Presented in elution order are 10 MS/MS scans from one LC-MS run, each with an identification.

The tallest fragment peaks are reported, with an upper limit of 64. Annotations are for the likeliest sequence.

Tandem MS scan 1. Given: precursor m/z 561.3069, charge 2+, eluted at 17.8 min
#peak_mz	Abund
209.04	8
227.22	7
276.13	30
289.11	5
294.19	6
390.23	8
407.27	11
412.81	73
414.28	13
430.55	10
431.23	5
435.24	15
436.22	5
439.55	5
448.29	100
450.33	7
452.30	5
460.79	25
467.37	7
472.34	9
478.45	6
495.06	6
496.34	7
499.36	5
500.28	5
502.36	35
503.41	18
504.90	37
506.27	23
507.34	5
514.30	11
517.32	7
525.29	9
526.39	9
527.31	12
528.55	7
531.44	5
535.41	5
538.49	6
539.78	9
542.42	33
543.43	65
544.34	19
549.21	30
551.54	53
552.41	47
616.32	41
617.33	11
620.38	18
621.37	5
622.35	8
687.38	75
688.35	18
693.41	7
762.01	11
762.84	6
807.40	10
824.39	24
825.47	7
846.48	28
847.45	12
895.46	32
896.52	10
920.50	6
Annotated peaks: 276.13 -> y2 | 502.36 -> y4 | 616.32 -> y5 | 687.38 -> y6 | 824.39 -> y7 | 412.81 -> y7 2+ | 895.46 -> y8 | 448.29 -> y8 2+ | 504.90 -> y9 2+ | 227.22 -> b2 | 435.24 -> b4 | 506.27 -> b5 | 620.38 -> b6 | 846.48 -> b8 | 807.40 -> y7-NH3 | 407.27 -> a4 | 436.22 -> b4 13C | 507.34 -> b5 13C | 617.33 -> y5 13C | 621.37 -> b6 13C | 688.35 -> y6 13C | 825.47 -> y7 13C | 847.45 -> b8 13C | 896.52 -> y8 13C
Assignment: ILAHANPETR (prob. 0.99)
PTMs: none | Bond coverage: 7 of 9

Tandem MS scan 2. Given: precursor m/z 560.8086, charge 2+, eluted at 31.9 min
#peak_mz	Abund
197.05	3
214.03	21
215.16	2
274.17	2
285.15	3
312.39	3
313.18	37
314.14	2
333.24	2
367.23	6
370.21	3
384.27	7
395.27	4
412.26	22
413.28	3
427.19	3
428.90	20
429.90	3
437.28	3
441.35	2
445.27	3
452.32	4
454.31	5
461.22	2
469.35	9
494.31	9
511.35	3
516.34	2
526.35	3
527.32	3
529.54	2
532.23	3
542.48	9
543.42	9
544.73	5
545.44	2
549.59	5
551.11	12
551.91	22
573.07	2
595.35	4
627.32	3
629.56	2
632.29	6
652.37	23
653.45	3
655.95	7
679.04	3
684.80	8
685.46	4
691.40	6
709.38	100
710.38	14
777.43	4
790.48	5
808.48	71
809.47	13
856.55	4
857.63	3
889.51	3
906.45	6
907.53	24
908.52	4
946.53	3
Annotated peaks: 274.17 -> y2 | 437.28 -> y3 | 494.31 -> y4 | 595.35 -> y5 | 652.37 -> y6 | 709.38 -> y7 | 808.48 -> y8 | 907.53 -> y9 | 454.31 -> y9 2+ | 511.35 -> y10 2+ | 214.03 -> b2 | 313.18 -> b3 | 412.26 -> b4 | 469.35 -> b5 | 526.35 -> b6 | 627.32 -> b7 | 946.53 -> b10 | 691.40 -> y7-H2O | 790.48 -> y8-H2O | 889.51 -> y9-H2O | 197.05 -> b2-NH3 | 395.27 -> b4-NH3 | 452.32 -> b5-NH3 | 285.15 -> a3 | 384.27 -> a4 | 441.35 -> a5 | 551.91 -> precursor-H2O 2+ | 413.28 -> b4 13C | 653.45 -> y6 13C | 710.38 -> y7 13C | 809.47 -> y8 13C | 908.52 -> y9 13C
Assignment: VNVVGGTGYVR (prob. 0.99)
PTMs: none | Bond coverage: 10 of 10

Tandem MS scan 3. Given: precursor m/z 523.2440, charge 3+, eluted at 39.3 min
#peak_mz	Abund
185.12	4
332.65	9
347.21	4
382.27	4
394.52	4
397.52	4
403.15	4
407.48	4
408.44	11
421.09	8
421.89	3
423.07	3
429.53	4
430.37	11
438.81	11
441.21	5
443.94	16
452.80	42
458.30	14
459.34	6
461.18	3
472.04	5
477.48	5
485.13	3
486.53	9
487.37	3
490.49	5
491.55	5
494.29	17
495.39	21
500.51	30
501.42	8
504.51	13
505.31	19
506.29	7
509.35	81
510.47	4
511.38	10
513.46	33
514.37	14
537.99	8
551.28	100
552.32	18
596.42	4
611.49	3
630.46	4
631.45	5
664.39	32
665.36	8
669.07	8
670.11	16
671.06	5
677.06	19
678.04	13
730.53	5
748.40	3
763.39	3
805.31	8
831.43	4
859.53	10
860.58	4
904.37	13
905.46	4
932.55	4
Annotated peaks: 347.21 -> y3 | 494.29 -> y4 | 551.28 -> y5 | 664.39 -> y6 | 332.65 -> y6 2+ | 763.39 -> y7 | 382.27 -> y7 2+ | 596.42 -> y11 2+ | 670.11 -> y12 2+ | 505.31 -> b4 | 805.31 -> b7 | 403.15 -> b7 2+ | 904.37 -> b8 | 452.80 -> b8 2+ | 509.35 -> b9 2+ | 611.49 -> b11 2+ | 443.94 -> b8-H2O 2+ | 500.51 -> b9-H2O 2+ | 506.29 -> b4 13C | 552.32 -> y5 13C | 665.36 -> y6 13C | 905.46 -> b8 13C
Assignment: DNM[Oxidation]KDGQVLGFDGR (prob. 0.99)
PTMs: oxidation on M3 | Bond coverage: 8 of 13

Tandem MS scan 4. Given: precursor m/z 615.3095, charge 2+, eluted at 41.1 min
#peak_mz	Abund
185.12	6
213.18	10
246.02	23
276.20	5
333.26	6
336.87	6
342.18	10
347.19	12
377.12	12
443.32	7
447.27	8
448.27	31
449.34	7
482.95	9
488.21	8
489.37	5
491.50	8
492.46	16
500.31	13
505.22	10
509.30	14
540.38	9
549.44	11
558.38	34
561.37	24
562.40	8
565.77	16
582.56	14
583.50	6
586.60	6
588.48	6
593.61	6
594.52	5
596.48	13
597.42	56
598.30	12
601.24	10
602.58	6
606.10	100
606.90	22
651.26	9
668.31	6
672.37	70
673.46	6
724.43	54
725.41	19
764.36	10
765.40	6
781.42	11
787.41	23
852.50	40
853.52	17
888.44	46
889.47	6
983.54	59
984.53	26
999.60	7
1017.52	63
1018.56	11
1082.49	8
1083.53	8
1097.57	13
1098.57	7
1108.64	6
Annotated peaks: 333.26 -> y2 | 447.27 -> y3 | 672.37 -> y5 | 336.87 -> y5 2+ | 787.41 -> y6 | 888.44 -> y7 | 1017.52 -> y8 | 509.30 -> y8 2+ | 565.77 -> y9 2+ | 213.18 -> b2 | 342.18 -> b3 | 443.32 -> b4 | 558.38 -> b5 | 1083.53 -> b9 | 999.60 -> y8-H2O | 500.31 -> y8-H2O 2+ | 540.38 -> b5-H2O | 185.12 -> a2 | 606.10 -> precursor-H2O 2+ | 673.46 -> y5 13C | 889.47 -> y7 13C | 1018.56 -> y8 13C
Assignment: VLETDPQNWK (prob. 0.99)
PTMs: none | Bond coverage: 8 of 9

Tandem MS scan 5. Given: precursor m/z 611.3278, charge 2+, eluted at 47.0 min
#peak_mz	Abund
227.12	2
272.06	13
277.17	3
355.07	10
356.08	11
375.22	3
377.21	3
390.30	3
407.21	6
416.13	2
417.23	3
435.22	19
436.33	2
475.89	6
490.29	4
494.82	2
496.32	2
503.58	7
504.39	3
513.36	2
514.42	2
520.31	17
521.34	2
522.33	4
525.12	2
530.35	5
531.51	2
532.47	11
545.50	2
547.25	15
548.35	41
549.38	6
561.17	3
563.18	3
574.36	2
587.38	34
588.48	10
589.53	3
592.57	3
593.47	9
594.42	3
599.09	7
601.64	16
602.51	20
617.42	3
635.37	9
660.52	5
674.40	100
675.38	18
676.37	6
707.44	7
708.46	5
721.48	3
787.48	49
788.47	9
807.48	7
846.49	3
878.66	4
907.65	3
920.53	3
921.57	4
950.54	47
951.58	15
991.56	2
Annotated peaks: 490.29 -> y4 | 587.38 -> y5 | 674.40 -> y6 | 787.48 -> y7 | 950.54 -> y8 | 532.47 -> y9 2+ | 272.06 -> b3 | 435.22 -> b4 | 548.35 -> b5 | 635.37 -> b6 | 417.23 -> b4-H2O | 530.35 -> b5-H2O | 617.42 -> b6-H2O | 407.21 -> a4 | 520.31 -> a5 | 602.51 -> precursor-H2O 2+ | 436.33 -> b4 13C | 549.38 -> b5 13C | 588.48 -> y5 13C | 675.38 -> y6 13C | 788.47 -> y7 13C | 951.58 -> y8 13C
Assignment: TGIYISPSLDR (prob. 0.99)
PTMs: none | Bond coverage: 6 of 10

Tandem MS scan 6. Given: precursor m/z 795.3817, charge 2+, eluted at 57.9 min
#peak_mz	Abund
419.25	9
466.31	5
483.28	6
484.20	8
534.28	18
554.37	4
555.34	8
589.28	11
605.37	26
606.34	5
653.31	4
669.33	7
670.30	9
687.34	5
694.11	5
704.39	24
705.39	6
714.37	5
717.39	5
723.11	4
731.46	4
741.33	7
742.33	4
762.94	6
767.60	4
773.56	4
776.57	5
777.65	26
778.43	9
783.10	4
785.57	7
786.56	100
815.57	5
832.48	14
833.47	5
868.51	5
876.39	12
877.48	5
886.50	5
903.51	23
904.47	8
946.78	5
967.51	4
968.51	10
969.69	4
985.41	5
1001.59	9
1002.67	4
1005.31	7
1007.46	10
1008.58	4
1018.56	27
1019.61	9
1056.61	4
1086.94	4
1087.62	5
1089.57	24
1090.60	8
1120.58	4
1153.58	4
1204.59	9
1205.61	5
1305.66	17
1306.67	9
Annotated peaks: 419.25 -> y3 | 534.28 -> y4 | 605.37 -> y5 | 704.39 -> y6 | 832.48 -> y7 | 903.51 -> y8 | 1018.56 -> y9 | 1089.57 -> y10 | 1204.59 -> y11 | 1305.66 -> y12 | 653.31 -> y12 2+ | 731.46 -> y14 2+ | 985.41 -> b10 | 1056.61 -> b11 | 1001.59 -> y9-NH3 | 483.28 -> b5-H2O | 484.20 -> b5-NH3 | 554.37 -> b6-H2O | 555.34 -> b6-NH3 | 669.33 -> b7-H2O | 670.30 -> b7-NH3 | 741.33 -> b8-NH3 | 868.51 -> b9-H2O | 967.51 -> b10-H2O | 968.51 -> b10-NH3 | 1153.58 -> b12-H2O | 786.56 -> precursor-H2O 2+ | 606.34 -> y5 13C | 705.39 -> y6 13C | 742.33 -> b8-NH3 13C | 833.47 -> y7 13C | 904.47 -> y8 13C | 969.69 -> b10-NH3 13C | 1002.67 -> y9-NH3 13C | 1019.61 -> y9 13C | 1090.60 -> y10 13C | 1205.61 -> y11 13C | 1306.67 -> y12 13C
Assignment: QGVTDADAQVADMLR (prob. 0.99)
PTMs: none | Bond coverage: 11 of 14

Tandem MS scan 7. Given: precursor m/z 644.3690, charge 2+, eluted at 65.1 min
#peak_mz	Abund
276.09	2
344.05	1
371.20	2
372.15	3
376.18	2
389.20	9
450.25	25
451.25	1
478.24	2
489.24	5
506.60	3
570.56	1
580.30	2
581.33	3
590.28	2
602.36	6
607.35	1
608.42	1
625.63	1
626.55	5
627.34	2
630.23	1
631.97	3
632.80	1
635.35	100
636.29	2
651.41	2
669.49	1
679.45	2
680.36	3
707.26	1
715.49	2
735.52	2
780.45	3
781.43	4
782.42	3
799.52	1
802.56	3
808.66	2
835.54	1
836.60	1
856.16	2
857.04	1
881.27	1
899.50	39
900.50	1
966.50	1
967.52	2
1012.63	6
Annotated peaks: 489.24 -> y4 | 602.36 -> y5 | 715.49 -> y6 | 802.56 -> y7 | 899.50 -> y8 | 450.25 -> y8 2+ | 1012.63 -> y9 | 580.30 -> y10 2+ | 276.09 -> b2 | 389.20 -> b3 | 371.20 -> b3-H2O | 372.15 -> b3-NH3 | 781.43 -> b7-H2O | 635.35 -> precursor-H2O 2+ | 900.50 -> y8 13C
Assignment: QFIPSIILNDK (prob. 0.99)
PTMs: none | Bond coverage: 7 of 10

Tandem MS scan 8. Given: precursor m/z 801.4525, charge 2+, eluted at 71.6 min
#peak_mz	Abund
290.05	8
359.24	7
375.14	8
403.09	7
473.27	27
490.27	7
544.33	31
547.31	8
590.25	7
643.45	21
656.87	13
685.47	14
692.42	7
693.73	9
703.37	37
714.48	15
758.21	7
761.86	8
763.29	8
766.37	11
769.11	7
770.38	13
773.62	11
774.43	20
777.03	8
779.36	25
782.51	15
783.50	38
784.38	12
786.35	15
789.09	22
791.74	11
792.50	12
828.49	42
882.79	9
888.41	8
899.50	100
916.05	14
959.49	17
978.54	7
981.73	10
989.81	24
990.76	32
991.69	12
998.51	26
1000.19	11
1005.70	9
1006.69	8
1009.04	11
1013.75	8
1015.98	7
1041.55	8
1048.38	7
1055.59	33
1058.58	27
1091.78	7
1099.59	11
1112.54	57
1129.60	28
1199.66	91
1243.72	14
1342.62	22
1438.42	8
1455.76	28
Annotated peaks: 359.24 -> y3 | 473.27 -> y4 | 544.33 -> y5 | 643.45 -> y6 | 714.48 -> y7 | 828.49 -> y8 | 899.50 -> y9 | 998.51 -> y10 | 1055.59 -> y11 | 1112.54 -> y12 | 1199.66 -> y13 | 656.87 -> y14 2+ | 692.42 -> y15 2+ | 290.05 -> b3 | 403.09 -> b4 | 490.27 -> b5 | 547.31 -> b6 | 703.37 -> b8 | 774.43 -> b9 | 888.41 -> b10 | 959.49 -> b11 | 1058.58 -> b12 | 1129.60 -> b13 | 1243.72 -> b14 | 1342.62 -> b15 | 1455.76 -> b16 | 1041.55 -> b12-NH3 | 375.14 -> a4 | 792.50 -> precursor-H2O 2+
Assignment: AFAISGGVANAVANVIK (prob. 0.99)
PTMs: none | Bond coverage: 15 of 16

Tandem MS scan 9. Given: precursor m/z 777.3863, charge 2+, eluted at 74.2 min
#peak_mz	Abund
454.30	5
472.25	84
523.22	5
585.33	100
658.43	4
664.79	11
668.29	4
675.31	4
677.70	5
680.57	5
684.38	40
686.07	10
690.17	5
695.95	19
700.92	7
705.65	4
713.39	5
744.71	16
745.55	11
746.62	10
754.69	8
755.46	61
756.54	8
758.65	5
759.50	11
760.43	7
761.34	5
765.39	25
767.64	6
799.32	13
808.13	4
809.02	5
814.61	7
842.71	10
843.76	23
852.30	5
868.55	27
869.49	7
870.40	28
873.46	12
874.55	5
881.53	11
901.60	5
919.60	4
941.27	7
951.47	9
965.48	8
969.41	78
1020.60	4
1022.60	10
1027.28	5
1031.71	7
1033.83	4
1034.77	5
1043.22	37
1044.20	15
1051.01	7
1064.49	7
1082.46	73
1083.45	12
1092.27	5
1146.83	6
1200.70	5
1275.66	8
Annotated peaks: 472.25 -> y4 | 585.33 -> y5 | 684.38 -> y6 | 755.46 -> y7 | 868.55 -> y8 | 1031.71 -> y9 | 1275.66 -> y11 | 523.22 -> b4 | 799.32 -> b6 | 870.40 -> b7 | 969.41 -> b8 | 1082.46 -> b9 | 454.30 -> y4-H2O | 668.29 -> b5-H2O | 852.30 -> b7-H2O | 951.47 -> b8-H2O | 1064.49 -> b9-H2O | 756.54 -> y7 13C | 869.49 -> y8 13C | 1083.45 -> b9 13C
Assignment: FMEDYLAVLPAER (prob. 0.99)
PTMs: none | Bond coverage: 7 of 12

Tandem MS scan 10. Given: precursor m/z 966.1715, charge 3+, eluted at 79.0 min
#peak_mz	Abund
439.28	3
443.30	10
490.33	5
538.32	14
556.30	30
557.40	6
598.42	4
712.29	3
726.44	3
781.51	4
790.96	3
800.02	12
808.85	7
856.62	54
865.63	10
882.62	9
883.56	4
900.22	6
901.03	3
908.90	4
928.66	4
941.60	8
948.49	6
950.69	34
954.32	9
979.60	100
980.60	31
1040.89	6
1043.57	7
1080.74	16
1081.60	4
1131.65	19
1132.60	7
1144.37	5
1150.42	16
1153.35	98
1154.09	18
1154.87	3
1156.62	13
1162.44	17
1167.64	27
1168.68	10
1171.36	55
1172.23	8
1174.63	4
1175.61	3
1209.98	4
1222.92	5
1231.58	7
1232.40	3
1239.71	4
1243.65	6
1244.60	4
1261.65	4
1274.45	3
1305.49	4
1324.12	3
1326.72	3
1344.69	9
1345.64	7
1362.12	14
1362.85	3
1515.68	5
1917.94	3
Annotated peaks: 598.42 -> y4 | 979.60 -> y8 | 490.33 -> y8 2+ | 1080.74 -> y9 | 1167.64 -> y10 | 950.69 -> y16 2+ | 1171.36 -> y21 2+ | 443.30 -> b4 | 556.30 -> b5 | 781.51 -> b8 | 1239.71 -> b12 | 1515.68 -> b14 | 865.63 -> b16 2+ | 1917.94 -> b18 | 1150.42 -> b22 2+ | 1231.58 -> b23 2+ | 1305.49 -> b24 2+ | 1362.12 -> b25 2+ | 941.60 -> y16-H2O 2+ | 538.32 -> b5-H2O | 800.02 -> b15-H2O 2+ | 856.62 -> b16-H2O 2+ | 900.22 -> b17-H2O 2+ | 882.62 -> y7 or b9 | 1162.44 -> y21-H2O 2+ or y21-NH3 2+ | 557.40 -> b5 13C | 980.60 -> y8 13C | 1081.60 -> y9 13C | 1168.68 -> y10 13C
Assignment: ITVEIPGATDEIFETLSTPGNLYFIR (prob. 0.90)
PTMs: none | Bond coverage: 13 of 25

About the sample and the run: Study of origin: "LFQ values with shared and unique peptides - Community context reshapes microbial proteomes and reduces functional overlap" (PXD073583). Experimental condition: medium: YCFA medium. Digest: trypsin. Precursor fragmentation: CID. Low-resolution MS/MS; allow 0.5 m/z on fragment masses.